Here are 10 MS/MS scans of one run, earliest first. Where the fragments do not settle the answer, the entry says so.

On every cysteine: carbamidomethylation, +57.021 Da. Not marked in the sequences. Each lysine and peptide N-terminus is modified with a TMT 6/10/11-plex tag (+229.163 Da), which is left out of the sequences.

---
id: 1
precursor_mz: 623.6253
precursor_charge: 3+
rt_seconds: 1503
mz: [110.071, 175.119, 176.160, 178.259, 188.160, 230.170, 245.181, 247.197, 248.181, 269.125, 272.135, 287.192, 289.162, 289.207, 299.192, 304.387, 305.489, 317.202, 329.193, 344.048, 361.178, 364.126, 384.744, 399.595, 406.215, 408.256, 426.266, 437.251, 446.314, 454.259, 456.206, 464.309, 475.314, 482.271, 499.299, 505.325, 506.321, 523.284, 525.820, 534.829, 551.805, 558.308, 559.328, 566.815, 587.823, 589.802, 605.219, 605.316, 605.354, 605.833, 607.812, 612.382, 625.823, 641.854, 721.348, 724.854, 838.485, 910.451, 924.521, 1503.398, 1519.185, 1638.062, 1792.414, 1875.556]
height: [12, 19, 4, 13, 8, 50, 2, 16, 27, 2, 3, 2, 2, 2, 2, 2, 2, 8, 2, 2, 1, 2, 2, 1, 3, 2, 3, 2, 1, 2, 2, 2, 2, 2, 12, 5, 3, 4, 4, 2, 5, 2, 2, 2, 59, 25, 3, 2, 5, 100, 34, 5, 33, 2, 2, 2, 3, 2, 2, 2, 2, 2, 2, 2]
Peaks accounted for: y1 175.119 | y2 289.162 | y4 499.299 | y5 612.382 | y6 2+ 384.744 | b1 317.202 | b2 454.259 | y2-NH3 272.135 | y4-NH3 482.271 | y7-NH3 838.485 | b3-H3PO4 523.284 | a1 289.207 | a2 426.266 | H immonium 110.071 | cleaved tag 230.170
Possible peptides:
- SHS[Phospho]ES[Phospho]PSRLPINR (confidence 0.80)
- SHS[Phospho]ESPS[Phospho]RLPINR (confidence 0.05)
- something else (confidence 0.15)
Organism: Homo sapiens

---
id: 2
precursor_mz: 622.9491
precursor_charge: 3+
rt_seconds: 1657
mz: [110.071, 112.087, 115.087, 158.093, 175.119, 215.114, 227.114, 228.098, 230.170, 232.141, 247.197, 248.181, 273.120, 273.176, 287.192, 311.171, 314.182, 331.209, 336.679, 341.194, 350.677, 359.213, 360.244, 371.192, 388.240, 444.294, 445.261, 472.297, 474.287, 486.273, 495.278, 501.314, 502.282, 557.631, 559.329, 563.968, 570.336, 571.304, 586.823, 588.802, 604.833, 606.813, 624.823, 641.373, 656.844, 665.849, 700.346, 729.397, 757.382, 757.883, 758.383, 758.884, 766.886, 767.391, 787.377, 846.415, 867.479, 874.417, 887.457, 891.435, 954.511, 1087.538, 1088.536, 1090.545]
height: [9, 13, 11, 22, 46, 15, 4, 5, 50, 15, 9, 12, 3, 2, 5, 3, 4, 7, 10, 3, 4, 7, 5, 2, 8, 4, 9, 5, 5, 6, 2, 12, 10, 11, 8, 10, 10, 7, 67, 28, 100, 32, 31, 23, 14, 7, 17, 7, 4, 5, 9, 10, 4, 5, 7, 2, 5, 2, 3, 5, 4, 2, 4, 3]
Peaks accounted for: y1 175.119 | y2 232.141 | y3 331.209 | y4 444.294 | y5 501.314 | b1 287.192 | b2 388.240 | b3 445.261 | b4 502.282 | y1-NH3 158.093 | y2-NH3 215.114 | y3-NH3 314.182 | y6-H3PO4 570.336 | y7-H3PO4 641.373 | y10-H3PO4 2+ 486.273 | b5-H3PO4 571.304 | b6-H3PO4 700.346 | b7-H3PO4 787.377 | b8-H3PO4 874.417 | a2 360.244 | a4 474.287 | R-NH3 immonium 112.087 | cleaved tag 230.170
Possible peptides:
- GTGGS[Phospho]ESSRAS[Phospho]GLVGR (confidence 0.95)
Error: +1.0 ppm
Organism: Homo sapiens

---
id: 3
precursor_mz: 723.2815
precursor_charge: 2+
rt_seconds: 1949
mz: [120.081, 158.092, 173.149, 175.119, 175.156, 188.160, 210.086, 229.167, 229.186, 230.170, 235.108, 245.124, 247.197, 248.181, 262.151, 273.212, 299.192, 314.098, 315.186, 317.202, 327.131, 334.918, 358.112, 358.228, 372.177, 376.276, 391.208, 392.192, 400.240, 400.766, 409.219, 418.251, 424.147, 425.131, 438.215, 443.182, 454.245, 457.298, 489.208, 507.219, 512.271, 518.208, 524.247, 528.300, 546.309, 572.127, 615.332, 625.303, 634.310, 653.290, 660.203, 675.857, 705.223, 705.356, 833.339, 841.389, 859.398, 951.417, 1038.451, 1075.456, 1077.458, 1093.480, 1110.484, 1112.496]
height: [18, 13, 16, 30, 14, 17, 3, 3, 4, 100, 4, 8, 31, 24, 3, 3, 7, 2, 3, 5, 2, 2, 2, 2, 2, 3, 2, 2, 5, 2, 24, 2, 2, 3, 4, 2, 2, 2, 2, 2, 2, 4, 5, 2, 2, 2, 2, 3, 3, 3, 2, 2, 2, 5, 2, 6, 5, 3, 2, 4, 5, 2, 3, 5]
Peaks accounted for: y1 175.119 | y2 262.151 | y3 409.219 | y4 524.247 | y5 653.290 | y1-NH3 158.092 | y2-NH3 245.124 | y3-H2O 391.208 | y3-NH3 392.192 | y4-NH3 507.219 | y8-H3PO4 951.417 | b2-H3PO4 400.240 | b3-H3PO4 528.300 | F immonium 120.081 | cleaved tag 230.170
Possible peptides:
- S[Phospho]TQS[Phospho]EDFSR (confidence 0.55)
- ST[Phospho]QS[Phospho]EDFSR (confidence 0.40)
Organism: Homo sapiens

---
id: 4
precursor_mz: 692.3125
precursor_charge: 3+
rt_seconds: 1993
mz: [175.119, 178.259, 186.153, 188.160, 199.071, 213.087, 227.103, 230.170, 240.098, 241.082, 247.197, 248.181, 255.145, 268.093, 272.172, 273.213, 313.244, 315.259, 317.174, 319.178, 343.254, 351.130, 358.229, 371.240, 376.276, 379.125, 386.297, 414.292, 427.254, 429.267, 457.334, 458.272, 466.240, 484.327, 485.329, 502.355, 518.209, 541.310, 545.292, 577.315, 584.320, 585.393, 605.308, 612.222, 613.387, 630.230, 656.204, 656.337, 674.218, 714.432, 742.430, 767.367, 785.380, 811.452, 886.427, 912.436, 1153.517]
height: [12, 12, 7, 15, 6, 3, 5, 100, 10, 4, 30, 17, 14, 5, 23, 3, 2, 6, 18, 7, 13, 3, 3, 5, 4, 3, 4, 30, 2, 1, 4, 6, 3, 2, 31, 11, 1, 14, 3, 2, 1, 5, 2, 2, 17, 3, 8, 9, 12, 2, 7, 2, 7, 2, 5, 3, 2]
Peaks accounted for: y1 175.119 | y2 272.172 | y3 371.240 | y4 458.272 | y5 605.308 | b1 343.254 | b2 414.292 | b3 485.329 | b4 613.387 | b5 742.430 | y2-NH3 255.145 | y5-CH4SO 541.310 | y6-CH4SO 656.337 | y7-CH4SO 785.380 | y8-CH4SO 886.427 | b6-H3PO4 811.452 | a1 315.259 | a2 386.297 | a3 457.334 | a4 585.393 | a5 714.432 | cleaved tag 230.170
Possible peptides:
- LAAQES[Phospho]SETEDM[Oxidation]SVPR (confidence 0.35)
- LAAQESSET[Phospho]EDM[Oxidation]SVPR (confidence 0.30)
- LAAQESS[Phospho]ETEDM[Oxidation]SVPR (confidence 0.30)
Organism: Homo sapiens

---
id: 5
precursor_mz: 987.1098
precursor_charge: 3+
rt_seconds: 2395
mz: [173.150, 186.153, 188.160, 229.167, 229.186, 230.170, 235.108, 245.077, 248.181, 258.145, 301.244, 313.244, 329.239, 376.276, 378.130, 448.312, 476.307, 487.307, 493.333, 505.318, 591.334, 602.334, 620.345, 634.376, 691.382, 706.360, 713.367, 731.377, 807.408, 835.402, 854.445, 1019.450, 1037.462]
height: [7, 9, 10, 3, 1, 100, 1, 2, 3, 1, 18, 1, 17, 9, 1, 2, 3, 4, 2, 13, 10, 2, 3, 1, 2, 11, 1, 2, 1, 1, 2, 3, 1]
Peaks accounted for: y1 376.276 | y2 505.318 | y3 620.345 | y4 691.382 | y5 854.445 | b1 329.239 | b2 476.307 | b3 591.334 | b4 706.360 | b5 835.402 | y2-H2O 487.307 | y3-H2O 602.334 | b7-H3PO4 1019.450 | a1 301.244 | a2 448.312 | a5 807.408 | internal-YA 235.108 | internal-DE 245.077 | internal-FDD 378.130 | internal-DEKE 731.377 | cleaved tag 230.170
Possible peptides:
- VFDDES[Phospho]DEKEDEEYADEK (confidence 0.85)
- VFDDESDEKEDEEY[Phospho]ADEK (confidence 0.15)
Error: -2.6 ppm
Organism: Homo sapiens

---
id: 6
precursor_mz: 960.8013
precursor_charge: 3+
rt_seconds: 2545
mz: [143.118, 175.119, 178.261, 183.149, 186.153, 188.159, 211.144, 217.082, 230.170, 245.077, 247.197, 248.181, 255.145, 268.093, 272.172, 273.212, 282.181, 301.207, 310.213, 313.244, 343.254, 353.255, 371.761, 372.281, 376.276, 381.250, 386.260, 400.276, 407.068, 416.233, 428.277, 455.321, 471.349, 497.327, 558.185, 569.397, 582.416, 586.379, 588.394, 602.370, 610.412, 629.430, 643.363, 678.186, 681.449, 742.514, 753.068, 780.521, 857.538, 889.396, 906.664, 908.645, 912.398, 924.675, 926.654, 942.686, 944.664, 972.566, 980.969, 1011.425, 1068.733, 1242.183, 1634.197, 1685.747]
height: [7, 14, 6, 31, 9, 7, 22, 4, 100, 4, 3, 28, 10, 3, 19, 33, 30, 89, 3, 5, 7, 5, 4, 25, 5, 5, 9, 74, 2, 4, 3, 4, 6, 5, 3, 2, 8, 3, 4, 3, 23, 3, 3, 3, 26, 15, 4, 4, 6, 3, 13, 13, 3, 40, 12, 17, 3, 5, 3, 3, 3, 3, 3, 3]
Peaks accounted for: y1 175.119 | y2 272.172 | y3 629.430 | y4 742.514 | y4 2+ 371.761 | y5 857.538 | y6 972.566 | b1 301.207 | b2 400.276 | b3 497.327 | b4 610.412 | b5 681.449 | b6 780.521 | y2-NH3 255.145 | a1 273.212 | a2 372.281 | a4 582.416 | internal-PI-CO 183.149 | internal-PI 211.144 | internal-ES 217.082 | internal-DE 245.077 | internal-PIA 282.181 | internal-VPI 310.213 | internal-VPIA 381.250 | internal-KP 455.321 | internal-LK 471.349 | internal-DLK 586.379 | cleaved tag 230.170
Possible peptides:
- AVPIAVADEGESES[Phospho]EDDDLKPR (confidence 0.55)
- AVPIAVADEGES[Phospho]ESEDDDLKPR (confidence 0.40)
Organism: Homo sapiens

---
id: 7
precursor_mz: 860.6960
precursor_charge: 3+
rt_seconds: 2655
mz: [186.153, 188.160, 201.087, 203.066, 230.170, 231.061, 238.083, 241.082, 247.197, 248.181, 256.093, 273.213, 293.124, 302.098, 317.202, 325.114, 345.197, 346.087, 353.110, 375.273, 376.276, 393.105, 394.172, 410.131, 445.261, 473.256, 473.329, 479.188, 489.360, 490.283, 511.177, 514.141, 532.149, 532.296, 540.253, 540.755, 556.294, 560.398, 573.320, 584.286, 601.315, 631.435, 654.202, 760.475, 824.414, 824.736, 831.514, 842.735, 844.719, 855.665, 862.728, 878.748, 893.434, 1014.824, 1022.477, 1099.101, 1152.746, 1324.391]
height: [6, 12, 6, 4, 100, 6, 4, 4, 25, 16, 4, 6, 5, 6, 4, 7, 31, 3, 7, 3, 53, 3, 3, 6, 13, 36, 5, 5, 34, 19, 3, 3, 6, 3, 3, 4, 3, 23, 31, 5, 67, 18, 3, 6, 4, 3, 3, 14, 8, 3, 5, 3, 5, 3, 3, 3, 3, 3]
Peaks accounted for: y1 376.276 | y2 489.360 | y3 560.398 | y4 631.435 | y5 760.475 | y6 831.514 | b1 345.197 | b2 473.256 | b3 601.315 | b3-NH3 584.286 | b6-H3PO4 824.414 | a1 317.202 | a2 445.261 | a3 573.320 | internal-AE 201.087 | internal-DD-CO 203.066 | internal-DD 231.061 | internal-GED 302.098 | internal-DDD 346.087 | cleaved tag 230.170
Possible peptides:
- DQQPS[Phospho]GS[Phospho]EGEDDDAEAALK (confidence 0.99)
Error: -2.2 ppm
Organism: Homo sapiens

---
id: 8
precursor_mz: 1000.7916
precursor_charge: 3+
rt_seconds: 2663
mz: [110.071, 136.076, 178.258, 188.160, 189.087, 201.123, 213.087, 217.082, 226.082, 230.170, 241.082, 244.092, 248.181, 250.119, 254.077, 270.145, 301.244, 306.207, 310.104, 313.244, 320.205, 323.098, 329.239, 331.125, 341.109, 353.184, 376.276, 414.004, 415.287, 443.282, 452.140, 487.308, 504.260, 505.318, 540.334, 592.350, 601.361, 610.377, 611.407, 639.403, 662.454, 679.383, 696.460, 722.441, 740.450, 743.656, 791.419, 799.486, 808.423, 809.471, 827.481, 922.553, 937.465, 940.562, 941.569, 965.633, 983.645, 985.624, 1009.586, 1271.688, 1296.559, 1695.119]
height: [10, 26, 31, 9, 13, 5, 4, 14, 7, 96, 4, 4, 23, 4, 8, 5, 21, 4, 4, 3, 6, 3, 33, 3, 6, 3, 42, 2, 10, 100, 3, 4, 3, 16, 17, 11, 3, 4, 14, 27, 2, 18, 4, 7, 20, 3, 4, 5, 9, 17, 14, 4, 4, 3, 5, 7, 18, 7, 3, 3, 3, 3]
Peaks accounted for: y1 376.276 | y2 505.318 | y3 592.350 | y4 679.383 | y5 808.423 | y6 937.465 | b1 329.239 | b2 443.282 | b3 540.334 | b4 639.403 | b5 740.450 | b6 827.481 | b7 940.562 | y2-H2O 487.308 | b5-H2O 722.441 | b6-H2O 809.471 | b7-H2O 922.553 | b8-H3PO4 1009.586 | a1 301.244 | a2 415.287 | a4 611.407 | a6 799.486 | internal-TS 189.087 | internal-VT 201.123 | internal-SE 217.082 | internal-EN-H2O 226.082 | internal-EN 244.092 | Y immonium 136.076 | cleaved tag 230.170
Possible peptides:
- VNPVTSLS[Phospho]ENYTCSDSEESSEK (confidence 0.30)
- VNPVTSLSENYTCSDS[Phospho]EESSEK (confidence 0.25)
- VNPVTSLSENYTCS[Phospho]DSEESSEK (confidence 0.20)
- VNPVTSLSENYT[Phospho]CSDSEESSEK (confidence 0.10)
- something else (confidence 0.15)
Organism: Homo sapiens

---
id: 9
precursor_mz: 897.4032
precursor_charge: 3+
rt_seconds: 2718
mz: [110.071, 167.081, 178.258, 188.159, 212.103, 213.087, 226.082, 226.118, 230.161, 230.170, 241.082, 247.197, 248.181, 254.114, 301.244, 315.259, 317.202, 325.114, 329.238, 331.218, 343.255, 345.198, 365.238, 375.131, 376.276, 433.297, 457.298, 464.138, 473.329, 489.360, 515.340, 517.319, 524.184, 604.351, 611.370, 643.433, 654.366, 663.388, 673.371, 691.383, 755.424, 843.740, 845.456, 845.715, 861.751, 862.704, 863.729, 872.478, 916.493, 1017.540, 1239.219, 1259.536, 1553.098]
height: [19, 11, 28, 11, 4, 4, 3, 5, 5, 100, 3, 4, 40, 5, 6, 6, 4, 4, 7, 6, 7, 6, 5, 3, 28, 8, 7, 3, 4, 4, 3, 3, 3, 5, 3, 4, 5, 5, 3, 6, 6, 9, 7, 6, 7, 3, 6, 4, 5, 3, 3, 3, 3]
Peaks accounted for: y1 376.276 | y3 654.366 | b1 343.255 | b3 517.319 | b4 604.351 | b5 691.383 | b7 845.456 | b8 916.493 | b9 1017.540 | b5-H2O 673.371 | a1 315.259 | a5 663.388 | cleaved tag 230.170
Possible peptides:
- LSSSSPGATVS[Phospho]PSSS[Phospho]DAEYDK (confidence 0.30)
- LSSSSPGATVS[Phospho]PSS[Phospho]SDAEYDK (confidence 0.25)
- LSSSSPGATVS[Phospho]PS[Phospho]SSDAEYDK (confidence 0.20)
- LSSSSPGATVSPSS[Phospho]S[Phospho]DAEYDK (confidence 0.05)
- something else (confidence 0.20)

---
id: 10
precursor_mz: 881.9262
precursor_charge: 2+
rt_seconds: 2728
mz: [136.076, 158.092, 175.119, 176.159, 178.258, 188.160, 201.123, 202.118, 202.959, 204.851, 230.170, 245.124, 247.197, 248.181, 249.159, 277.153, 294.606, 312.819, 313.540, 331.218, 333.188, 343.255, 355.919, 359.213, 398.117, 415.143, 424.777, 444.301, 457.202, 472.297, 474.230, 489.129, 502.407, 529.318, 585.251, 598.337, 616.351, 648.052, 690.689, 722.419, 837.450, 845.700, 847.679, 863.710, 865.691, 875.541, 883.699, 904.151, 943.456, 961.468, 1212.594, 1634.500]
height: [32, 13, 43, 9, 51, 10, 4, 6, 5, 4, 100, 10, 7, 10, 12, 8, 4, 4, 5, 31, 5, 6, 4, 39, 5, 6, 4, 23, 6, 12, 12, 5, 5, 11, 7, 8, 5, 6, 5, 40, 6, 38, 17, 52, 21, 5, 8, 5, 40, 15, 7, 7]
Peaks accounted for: y1 175.119 | y3 333.188 | y6 722.419 | y7 837.450 | b1 359.213 | b2 472.297 | b3 529.318 | b4 616.351 | y1-NH3 158.092 | y2-NH3 245.124 | b4-H2O 598.337 | b7-H3PO4 943.456 | a1 331.218 | a2 444.301 | Y immonium 136.076 | cleaved tag 230.170
Possible peptides:
- ELGST[Phospho]EDIYLASR (confidence 0.85)
- ELGS[Phospho]TEDIYLASR (confidence 0.15)
Error: -0.6 ppm
Organism: Homo sapiens

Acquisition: The sample originates from Homo sapiens. Experimental condition: strain: SGBS; material: preadipocyte cells; extract: TiO2-enriched phosphopeptides; multiplexed conditions: control and GPR146 knockdown, 3 replicates each. Digestion enzyme: trypsin. Instrument and fragmentation method: Orbitrap Fusion Lumos, HCD.